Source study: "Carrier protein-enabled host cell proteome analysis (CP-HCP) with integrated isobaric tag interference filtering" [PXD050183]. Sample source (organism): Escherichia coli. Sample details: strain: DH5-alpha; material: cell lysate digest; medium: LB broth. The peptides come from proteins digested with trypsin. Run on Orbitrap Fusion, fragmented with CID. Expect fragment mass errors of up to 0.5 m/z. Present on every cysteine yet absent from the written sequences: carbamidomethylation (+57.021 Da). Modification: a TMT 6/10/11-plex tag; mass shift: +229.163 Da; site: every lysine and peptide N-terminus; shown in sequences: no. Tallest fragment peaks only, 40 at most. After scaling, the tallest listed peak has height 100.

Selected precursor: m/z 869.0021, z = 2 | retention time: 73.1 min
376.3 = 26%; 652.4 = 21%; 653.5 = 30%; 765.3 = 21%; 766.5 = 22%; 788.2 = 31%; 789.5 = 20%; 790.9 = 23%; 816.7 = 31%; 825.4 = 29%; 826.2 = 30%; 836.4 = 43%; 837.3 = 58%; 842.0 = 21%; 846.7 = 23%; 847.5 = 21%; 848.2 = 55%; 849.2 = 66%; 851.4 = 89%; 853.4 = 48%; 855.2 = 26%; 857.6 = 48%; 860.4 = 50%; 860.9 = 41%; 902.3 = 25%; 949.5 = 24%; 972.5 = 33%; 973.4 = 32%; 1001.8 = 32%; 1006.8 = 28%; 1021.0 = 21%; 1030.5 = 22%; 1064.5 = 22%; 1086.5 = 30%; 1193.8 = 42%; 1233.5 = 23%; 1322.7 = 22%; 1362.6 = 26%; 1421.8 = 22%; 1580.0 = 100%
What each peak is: 376.3 = y1 +K | 652.4 = y3 +FE | 765.3 = y4 +L | 836.4 = y5 +A | 949.5 = y6 +L | 788.2 = b5 | 972.5 = b7 +LA | 860.4 = precursor-H2O++ | 860.9 = precursor-NH3++
Proposed peptides:
  SVEENLALFEK | 90%
Elemental formula: C73[13C]8H131N15[15N]2O24
Calculated mass: 1735.9762 Da
Mass error: +7.7 ppm
Explained intensity: 21%
Backbone bonds with an ion: 5 of 10
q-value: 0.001